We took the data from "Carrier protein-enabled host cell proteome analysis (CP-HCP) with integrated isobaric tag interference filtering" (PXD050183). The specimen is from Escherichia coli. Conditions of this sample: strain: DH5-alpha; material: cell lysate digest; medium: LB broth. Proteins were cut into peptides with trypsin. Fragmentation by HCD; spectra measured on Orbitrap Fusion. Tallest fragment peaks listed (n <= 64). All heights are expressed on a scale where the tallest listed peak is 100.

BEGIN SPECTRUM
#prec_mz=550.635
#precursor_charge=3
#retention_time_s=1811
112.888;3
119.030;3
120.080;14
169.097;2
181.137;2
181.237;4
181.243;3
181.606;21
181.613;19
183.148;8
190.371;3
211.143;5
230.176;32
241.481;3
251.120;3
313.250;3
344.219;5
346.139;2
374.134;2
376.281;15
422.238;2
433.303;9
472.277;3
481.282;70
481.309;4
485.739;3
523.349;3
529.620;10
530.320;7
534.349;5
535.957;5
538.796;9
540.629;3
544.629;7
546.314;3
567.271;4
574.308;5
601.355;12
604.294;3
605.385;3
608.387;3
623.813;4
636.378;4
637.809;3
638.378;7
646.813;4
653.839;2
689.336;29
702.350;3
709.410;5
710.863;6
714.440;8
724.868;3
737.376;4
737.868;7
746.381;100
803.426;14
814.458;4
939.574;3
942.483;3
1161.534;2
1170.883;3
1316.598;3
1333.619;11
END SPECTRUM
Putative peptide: no reliable match
Neutral mass: 1648.883 Da